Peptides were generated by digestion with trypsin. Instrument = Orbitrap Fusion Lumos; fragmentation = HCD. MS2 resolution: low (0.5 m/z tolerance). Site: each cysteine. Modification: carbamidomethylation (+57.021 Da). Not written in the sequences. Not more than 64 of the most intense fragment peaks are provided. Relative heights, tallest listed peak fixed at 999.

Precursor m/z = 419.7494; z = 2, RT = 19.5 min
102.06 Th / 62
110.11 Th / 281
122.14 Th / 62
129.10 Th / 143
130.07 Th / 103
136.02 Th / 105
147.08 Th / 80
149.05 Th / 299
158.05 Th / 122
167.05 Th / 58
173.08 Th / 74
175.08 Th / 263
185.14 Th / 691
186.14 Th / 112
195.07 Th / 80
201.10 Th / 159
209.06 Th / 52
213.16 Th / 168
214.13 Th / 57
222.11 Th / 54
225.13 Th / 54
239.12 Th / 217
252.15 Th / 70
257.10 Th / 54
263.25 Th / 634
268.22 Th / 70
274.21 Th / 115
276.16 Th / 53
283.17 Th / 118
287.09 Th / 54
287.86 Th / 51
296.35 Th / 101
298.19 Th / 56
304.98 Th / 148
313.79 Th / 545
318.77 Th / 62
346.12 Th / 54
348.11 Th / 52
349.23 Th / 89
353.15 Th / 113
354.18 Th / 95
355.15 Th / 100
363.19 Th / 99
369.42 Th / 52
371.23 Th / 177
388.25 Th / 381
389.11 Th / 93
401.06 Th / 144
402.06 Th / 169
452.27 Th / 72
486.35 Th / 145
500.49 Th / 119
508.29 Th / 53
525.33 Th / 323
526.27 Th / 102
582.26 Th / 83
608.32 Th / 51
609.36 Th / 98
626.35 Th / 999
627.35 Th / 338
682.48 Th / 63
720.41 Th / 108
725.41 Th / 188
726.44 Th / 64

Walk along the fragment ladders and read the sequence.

From precursor m/z 419.7494 and charge 2+, the neutral mass comes to 837.484 Da.

y series, C-terminal end first, starting from the mass of water plus a proton (19.018):
y1 175.08: +156.06 = R
y2 274.21: +99.13 = V
y3 388.25: +114.04 = N
y4 525.33: +137.08 = H
y5 626.35: +101.02 = T
y6 725.41: +99.06 = V
Between the last y ion and the whole peptide (MH+): 113.08 = L/I

The peptide comes out as LVTHNVR, calculated mass 837.482 Da. Caveat: nothing in these steps tells L from I.

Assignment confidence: secure
Peak annotations: H immonium at 110.11; y1-NH3 at 158.05; y1 at 175.08; a2 at 185.14; b2-H2O at 195.07; b2 at 213.16; y2-NH3 at 257.10; y4^2+ at 263.25; y2 at 274.21; y5^2+ at 313.79; y6^2+ at 363.19; y3-NH3 at 371.23; y3 at 388.25; y3 13C at 389.11; y4-NH3 at 508.29; y4 at 525.33; y4 13C at 526.27; y5-H2O at 608.32; y5-NH3 at 609.36; y5 at 626.35; y5 13C at 627.35; y6 at 725.41; y6 13C at 726.44